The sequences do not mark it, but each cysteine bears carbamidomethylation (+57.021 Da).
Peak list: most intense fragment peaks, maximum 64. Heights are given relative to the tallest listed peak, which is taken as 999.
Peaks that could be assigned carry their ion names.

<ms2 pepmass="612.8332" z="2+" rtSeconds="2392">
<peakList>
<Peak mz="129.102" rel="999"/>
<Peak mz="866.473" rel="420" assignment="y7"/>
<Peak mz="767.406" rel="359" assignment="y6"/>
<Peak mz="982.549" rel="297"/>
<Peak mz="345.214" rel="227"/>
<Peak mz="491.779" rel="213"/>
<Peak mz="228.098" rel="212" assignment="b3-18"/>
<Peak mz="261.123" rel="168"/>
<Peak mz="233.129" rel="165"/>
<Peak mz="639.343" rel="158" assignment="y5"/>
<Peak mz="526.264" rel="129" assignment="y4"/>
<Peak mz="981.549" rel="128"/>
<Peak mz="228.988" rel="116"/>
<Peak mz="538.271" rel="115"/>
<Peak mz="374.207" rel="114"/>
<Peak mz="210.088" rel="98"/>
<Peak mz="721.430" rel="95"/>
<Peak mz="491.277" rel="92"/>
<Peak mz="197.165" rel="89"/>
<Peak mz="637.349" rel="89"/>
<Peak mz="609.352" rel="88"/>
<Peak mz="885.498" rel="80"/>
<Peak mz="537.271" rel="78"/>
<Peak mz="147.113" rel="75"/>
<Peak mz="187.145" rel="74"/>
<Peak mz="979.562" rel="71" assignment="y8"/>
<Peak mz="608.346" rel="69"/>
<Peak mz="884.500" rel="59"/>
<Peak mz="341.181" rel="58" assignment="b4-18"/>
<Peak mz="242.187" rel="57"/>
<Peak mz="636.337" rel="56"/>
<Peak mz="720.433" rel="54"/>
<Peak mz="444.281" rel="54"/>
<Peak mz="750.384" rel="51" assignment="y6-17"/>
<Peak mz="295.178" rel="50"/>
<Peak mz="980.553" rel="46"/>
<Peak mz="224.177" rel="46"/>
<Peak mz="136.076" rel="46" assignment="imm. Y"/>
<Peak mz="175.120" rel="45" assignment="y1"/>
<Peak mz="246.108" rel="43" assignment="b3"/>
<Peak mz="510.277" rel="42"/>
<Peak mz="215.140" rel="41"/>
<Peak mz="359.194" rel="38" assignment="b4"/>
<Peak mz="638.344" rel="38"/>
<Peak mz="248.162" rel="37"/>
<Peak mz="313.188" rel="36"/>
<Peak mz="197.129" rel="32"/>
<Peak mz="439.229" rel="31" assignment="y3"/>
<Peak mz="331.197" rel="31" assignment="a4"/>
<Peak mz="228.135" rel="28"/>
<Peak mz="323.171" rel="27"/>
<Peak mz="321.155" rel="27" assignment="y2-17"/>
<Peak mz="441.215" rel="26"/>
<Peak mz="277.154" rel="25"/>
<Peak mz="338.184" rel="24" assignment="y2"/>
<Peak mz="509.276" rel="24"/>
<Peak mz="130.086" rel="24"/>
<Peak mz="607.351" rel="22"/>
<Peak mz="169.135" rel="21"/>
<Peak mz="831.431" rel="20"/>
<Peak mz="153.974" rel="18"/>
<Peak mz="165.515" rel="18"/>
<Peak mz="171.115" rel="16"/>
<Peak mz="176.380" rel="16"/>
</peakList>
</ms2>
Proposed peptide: GSTIVQLSTYR
Probability: 0.99
Chemical formula: C53H89N15O18
Theoretical neutral mass: 1223.6510 Da
Error: +0.7 ppm
Matched intensity: 28%
Backbone bonds with an ion: 8 of 10
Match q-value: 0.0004
Observed mass: 1223.652 Da
Likely interfering peptide: KIPYIYVPTK, charge 2, m/z 611.37; its peaks: y1 147.113, b2 242.187, y2 248.162, y3 345.214, y4 444.281, y5 607.351, y6 720.433, y8 980.553

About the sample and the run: The peptides come from proteins digested with trypsin. MS instrument: Orbitrap Exploris 480 | fragmentation: HCD.